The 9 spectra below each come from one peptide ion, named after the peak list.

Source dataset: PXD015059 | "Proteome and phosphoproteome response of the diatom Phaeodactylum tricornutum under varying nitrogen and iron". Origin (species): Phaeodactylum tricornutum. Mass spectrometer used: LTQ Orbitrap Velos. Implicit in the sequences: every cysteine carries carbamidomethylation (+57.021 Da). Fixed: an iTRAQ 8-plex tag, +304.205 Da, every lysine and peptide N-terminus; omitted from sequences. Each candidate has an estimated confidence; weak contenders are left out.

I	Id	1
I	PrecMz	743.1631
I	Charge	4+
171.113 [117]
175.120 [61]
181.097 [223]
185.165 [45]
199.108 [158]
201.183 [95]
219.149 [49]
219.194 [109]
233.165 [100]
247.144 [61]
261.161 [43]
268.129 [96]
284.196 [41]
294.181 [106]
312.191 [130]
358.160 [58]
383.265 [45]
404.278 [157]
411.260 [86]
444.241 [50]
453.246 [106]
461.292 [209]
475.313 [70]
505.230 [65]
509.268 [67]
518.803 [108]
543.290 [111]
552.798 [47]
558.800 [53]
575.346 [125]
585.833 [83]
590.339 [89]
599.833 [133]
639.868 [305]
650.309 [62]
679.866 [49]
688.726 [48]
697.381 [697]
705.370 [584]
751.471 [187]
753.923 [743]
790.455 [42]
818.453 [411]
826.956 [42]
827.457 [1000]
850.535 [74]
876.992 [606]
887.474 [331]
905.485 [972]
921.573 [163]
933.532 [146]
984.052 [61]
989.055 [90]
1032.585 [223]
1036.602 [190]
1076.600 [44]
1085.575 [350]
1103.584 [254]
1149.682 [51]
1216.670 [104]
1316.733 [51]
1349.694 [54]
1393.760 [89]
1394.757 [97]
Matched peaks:
y1+: 175.120
y4+: 751.471
y5+: 850.535
y6+: 921.573
y6++: 461.292
y7+: 1036.602
y7++: 518.803
y8+: 1149.682
y8++: 575.346
y9++: 639.868
y10+: 1393.760
y10++: 697.381
y11++: 753.923
y12++: 827.457
y13++: 876.992
y14++: 933.532
y15++: 984.052
y16++: 1032.585
y16+++: 688.726
b1+: 404.278
b2+: 475.313
b3+: 590.339
b4+: 705.370
b5+: 818.453
b6+: 905.485
b8+: 1103.584
b9+: 1216.670
b6-H2O+: 887.474
b8-H2O+: 1085.575
a5+: 790.455
int(AV): 171.113
int(PT-H2O): 181.097
int(PT): 199.108
int(VF-CO): 219.149
int(FI-CO): 233.165
int(VF): 247.144
int(FI): 261.161
int(PTI-H2O): 294.181
int(PTI): 312.191
int(IDE): 358.160
int(PTIV): 411.260
int(FIDE): 505.230
y10+ iso1: 1394.757
Proposed sequence: VADDLSPTIVFIDEIDAVGSKR picked at isotope +1
Reliability: firm

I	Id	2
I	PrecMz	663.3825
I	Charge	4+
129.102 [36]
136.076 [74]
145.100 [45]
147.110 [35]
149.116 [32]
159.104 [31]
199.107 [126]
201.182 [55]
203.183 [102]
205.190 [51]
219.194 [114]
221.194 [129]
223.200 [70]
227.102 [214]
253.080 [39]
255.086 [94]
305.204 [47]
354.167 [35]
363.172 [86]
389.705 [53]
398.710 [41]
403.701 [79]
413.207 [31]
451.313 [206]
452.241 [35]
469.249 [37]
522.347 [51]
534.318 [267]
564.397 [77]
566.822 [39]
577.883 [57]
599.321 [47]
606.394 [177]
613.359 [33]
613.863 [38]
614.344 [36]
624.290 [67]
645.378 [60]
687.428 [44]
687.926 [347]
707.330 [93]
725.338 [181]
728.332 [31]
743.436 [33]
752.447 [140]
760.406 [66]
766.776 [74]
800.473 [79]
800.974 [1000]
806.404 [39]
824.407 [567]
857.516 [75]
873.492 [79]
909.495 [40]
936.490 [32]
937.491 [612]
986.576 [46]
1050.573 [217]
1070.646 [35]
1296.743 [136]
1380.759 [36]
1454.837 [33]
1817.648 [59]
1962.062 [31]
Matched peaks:
y1+: 451.313
y2+: 564.397
y5++: 577.883
y6++: 606.394
y7++: 687.926
y8++: 752.447
y9++: 800.974
y9+++: 534.318
y10++: 857.516
b1+: 452.241
b3+: 624.290
b4+: 725.338
b5+: 824.407
b6+: 937.491
b7+: 1050.573
y8-H2O++: 743.436
b4-H2O+: 707.330
b5-CH4SO+: 760.406
b6-CH4SO+: 873.492
b7-CH4SO+: 986.576
a6+: 909.495
int(PE-CO): 199.107
int(PE): 227.102
immonium Y: 136.076
Proposed sequence: M[+15.9949]GDTVLLPEYGGTKIK
Reliability: firm

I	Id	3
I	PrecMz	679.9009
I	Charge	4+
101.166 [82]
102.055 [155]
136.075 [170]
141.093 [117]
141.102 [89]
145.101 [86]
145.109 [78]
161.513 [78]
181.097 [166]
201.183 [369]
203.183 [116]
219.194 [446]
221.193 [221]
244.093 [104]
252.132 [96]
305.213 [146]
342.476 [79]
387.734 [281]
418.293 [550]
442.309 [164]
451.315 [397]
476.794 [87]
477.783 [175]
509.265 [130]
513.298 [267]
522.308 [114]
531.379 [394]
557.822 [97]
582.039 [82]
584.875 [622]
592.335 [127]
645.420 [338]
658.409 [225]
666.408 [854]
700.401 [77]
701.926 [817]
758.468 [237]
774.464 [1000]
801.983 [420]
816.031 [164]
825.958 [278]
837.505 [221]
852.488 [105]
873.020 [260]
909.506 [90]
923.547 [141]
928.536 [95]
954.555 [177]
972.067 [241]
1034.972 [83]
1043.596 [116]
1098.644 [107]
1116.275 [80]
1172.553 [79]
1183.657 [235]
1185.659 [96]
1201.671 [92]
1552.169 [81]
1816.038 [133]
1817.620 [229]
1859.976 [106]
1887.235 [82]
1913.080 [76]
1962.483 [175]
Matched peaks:
y1+: 451.315
y2++: 442.309
y5++: 584.875
y6++: 666.408
y7++: 701.926
y8++: 758.468
y9++: 801.983
y10++: 837.505
y11++: 873.020
y12++: 923.547
y13++: 972.067
b1+: 418.293
b2+: 531.379
b3+: 645.420
b4+: 774.464
b7+: 1043.596
b9+: 1201.671
b6-H2O+: 954.555
b9-H2O+: 1183.657
int(NE): 244.093
immonium E: 102.055
immonium Y: 136.075
tag ion: 305.213
Proposed sequence: IINEPTAASLAYGLDKK
Reliability: firm

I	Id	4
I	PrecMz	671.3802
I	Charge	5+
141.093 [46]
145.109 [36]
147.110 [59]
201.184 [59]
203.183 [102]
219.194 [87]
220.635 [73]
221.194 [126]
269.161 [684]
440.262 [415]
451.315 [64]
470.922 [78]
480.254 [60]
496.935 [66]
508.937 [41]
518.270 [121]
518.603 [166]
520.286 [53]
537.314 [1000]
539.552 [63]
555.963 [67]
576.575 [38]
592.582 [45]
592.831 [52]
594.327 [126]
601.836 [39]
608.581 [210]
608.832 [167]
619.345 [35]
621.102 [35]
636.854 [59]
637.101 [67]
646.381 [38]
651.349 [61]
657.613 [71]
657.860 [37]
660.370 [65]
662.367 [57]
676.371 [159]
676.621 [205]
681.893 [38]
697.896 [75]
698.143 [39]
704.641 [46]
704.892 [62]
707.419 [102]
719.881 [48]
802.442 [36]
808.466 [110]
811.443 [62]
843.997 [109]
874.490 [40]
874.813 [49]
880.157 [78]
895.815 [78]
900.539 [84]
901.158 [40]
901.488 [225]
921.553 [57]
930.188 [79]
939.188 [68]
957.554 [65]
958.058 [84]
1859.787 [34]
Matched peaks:
y4+: 440.262
y4++: 220.635
y5+: 537.314
y5++: 269.161
y7+: 707.419
y8+: 808.466
y9+: 921.553
y13++: 843.997
y14++: 900.539
y15++: 957.554
b5++: 594.327
b6++: 651.349
b7++: 719.881
b7+++: 480.254
b8+++: 518.270
b9+++: 555.963
b16+++: 901.488
b17+++: 939.188
y5-NH3+: 520.286
int(KDN): 662.367
b8+++ iso1: 518.603
y15++ iso1: 958.058
Proposed sequence: SM[+15.9949]TKDNHNLGKFELTGIPPAPR picked at isotope +1
Reliability: good

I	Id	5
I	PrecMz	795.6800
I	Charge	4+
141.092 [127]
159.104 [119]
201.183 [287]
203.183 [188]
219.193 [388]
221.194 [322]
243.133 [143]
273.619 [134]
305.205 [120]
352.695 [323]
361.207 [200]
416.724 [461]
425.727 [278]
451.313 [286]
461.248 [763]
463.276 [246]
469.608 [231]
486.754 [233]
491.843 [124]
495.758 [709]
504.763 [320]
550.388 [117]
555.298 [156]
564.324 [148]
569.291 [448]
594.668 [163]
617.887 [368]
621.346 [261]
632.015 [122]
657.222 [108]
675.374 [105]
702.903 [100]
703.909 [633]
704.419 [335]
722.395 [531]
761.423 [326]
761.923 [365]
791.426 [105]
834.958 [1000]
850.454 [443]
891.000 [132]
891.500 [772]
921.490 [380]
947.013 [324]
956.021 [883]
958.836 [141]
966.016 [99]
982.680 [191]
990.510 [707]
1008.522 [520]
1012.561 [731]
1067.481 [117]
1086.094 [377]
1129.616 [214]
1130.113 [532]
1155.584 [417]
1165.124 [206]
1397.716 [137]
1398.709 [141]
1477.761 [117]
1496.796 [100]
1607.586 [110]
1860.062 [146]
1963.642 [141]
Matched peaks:
y1+: 451.313
y2+: 550.388
y3+: 982.680
y3++: 491.843
y5++: 617.887
y7++: 703.909
y7+++: 469.608
y8++: 761.423
y9++: 834.958
y10++: 891.500
y10+++: 594.668
y11++: 956.021
y12++: 1012.561
y12+++: 675.374
y13++: 1086.094
y14++: 1129.616
y15++: 1165.124
b2+: 463.276
b3+: 564.324
b4+: 621.346
b5+: 722.395
b6+: 850.454
b7+: 921.490
b8+: 1008.522
b9+: 1155.584
b11+: 1397.716
y11-H2O++: 947.013
b8-H2O+: 990.510
int(LE): 243.133
y7++ iso1: 704.419
y8++ iso1: 761.923
y14++ iso1: 1130.113
b11+ iso1: 1398.709
Proposed sequence: GTTGTQASFLELFDGDHDKVK picked at isotope +1
Reliability: firm

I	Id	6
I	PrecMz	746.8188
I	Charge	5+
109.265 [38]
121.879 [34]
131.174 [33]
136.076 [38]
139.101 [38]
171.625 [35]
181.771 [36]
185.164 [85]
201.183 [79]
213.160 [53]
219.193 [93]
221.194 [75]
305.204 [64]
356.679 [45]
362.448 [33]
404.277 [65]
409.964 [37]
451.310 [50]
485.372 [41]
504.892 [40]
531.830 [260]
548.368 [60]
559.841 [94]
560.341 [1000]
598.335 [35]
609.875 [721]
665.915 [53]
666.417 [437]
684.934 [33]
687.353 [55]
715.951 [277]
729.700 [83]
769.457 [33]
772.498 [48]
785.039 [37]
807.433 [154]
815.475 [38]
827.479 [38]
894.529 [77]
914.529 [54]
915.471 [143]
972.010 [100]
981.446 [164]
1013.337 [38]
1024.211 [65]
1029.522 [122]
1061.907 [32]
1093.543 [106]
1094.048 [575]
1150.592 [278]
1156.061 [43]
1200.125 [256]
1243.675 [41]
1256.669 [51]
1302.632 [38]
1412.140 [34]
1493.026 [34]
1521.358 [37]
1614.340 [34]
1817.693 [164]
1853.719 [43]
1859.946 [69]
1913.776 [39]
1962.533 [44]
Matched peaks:
y2+: 548.368
y7++: 531.830
y8++: 560.341
y9++: 609.875
y10++: 666.417
y11++: 715.951
y12++: 772.498
y14++: 894.529
b1+: 404.277
b6+: 981.446
b9++: 807.433
b11++: 915.471
b12++: 972.010
b13++: 1029.522
b14++: 1094.048
b15++: 1150.592
b16++: 1200.125
b17++: 1256.669
int(IV-CO): 185.164
int(IV): 213.160
Proposed sequence: VM[+15.9949]EDADLSKSEIDEIVLVGGSTRIPK
Reliability: firm

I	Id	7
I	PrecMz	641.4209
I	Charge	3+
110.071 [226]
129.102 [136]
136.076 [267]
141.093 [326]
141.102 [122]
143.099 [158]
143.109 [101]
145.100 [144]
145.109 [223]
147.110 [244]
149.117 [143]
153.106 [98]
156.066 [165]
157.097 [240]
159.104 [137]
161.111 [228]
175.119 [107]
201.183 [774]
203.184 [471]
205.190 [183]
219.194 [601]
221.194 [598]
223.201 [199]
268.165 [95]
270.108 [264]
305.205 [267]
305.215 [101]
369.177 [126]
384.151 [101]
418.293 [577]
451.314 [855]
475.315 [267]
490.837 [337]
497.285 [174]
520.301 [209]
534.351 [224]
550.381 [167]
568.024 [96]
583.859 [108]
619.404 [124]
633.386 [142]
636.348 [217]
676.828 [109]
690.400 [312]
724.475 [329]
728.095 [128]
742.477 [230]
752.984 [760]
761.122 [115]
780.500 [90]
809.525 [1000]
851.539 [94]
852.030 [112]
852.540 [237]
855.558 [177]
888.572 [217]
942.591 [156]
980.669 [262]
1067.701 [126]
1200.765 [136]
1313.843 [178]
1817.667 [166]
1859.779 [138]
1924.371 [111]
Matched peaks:
y1+: 451.314
y3+: 980.669
y3++: 490.837
y4+: 1067.701
y4++: 534.351
y6++: 619.404
y8++: 724.475
y9++: 752.984
b1+: 418.293
b2+: 475.315
b5+: 742.477
b6+: 855.558
b7+: 942.591
int(GPL): 268.165
tag ion: 305.215
Proposed sequence: IGPLGLSPKK
Reliability: firm

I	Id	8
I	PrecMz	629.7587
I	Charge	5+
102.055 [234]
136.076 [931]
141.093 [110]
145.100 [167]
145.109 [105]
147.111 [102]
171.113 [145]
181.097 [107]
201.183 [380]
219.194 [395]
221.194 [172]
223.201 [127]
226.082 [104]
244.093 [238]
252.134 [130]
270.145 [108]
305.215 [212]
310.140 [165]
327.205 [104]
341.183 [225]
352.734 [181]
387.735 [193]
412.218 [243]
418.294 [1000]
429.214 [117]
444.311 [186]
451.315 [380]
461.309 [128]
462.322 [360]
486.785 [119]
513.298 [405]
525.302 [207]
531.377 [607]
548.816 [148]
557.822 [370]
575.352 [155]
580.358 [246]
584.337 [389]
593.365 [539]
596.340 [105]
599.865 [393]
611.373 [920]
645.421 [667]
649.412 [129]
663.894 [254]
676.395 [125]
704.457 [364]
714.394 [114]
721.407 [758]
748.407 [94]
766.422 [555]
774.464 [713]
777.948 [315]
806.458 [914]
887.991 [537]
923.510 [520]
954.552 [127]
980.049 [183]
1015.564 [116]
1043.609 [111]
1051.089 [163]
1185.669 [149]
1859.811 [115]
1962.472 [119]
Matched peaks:
y1+: 451.315
y2+: 580.358
y4+: 766.422
y5++: 599.865
y6++: 663.894
y7++: 721.407
y8++: 777.948
y9++: 806.458
y10++: 887.991
y11++: 923.510
y12++: 980.049
y13++: 1015.564
y14++: 1051.089
b1+: 418.294
b2+: 531.377
b3+: 645.421
b4+: 774.464
b7+: 1043.609
b9+: 1185.669
y4-H2O+: 748.407
b6-H2O+: 954.552
int(GL): 171.113
int(NE-H2O): 226.082
int(NE): 244.093
int(PTA-H2O): 252.134
int(PTA): 270.145
int(AAAI): 327.205
int(PTAA): 341.183
int(PTAAA): 412.218
int(PTAAAI): 525.302
int(DQK): 676.395
immonium E: 102.055
immonium Y: 136.076
tag ion: 305.215
Proposed sequence: IINEPTAAAIAYGLDQKGEEK picked at isotope +1
Reliability: firm

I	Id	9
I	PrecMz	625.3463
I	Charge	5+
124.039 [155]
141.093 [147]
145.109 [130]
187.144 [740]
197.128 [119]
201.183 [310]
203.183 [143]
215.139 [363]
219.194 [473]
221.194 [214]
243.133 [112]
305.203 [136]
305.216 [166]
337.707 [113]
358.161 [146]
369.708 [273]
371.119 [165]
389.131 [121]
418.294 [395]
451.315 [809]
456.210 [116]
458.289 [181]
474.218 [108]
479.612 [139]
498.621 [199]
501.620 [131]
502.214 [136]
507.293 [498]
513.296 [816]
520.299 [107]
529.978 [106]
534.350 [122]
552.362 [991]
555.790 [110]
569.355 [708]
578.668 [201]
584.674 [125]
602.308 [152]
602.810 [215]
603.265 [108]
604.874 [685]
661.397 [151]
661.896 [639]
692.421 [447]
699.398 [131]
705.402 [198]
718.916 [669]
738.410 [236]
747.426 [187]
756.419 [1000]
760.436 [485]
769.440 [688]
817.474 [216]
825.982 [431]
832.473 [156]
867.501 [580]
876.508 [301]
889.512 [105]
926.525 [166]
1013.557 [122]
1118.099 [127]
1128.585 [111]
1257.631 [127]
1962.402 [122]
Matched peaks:
y1+: 451.315
y2+: 552.362
y3+: 699.398
y4+: 756.419
y6+: 926.525
y7+: 1013.557
y8+: 1128.585
y9+: 1257.631
b1+: 418.294
b4+: 705.402
b5++: 569.355
b6++: 604.874
b7++: 661.896
b8++: 718.916
b9++: 769.440
b10++: 825.982
b11++: 876.508
y2-H2O+: 534.350
y4-CH4SO+: 692.421
y4-H2O+: 738.410
y4-H2O++: 369.708
y8-H2O++: 555.790
b9-H2O++: 760.436
b10-NH3++: 817.474
b11-H2O++: 867.501
b16-H2O++: 1118.099
int(TL-CO): 187.144
int(TL-H2O): 197.128
int(TL): 215.139
int(IE): 243.133
int(IED): 358.161
int(EDSG): 389.131
tag ion: 305.216
Proposed sequence: LTADKANNTLTIEDSGIGM[+15.9949]TK picked at isotope +1
Reliability: firm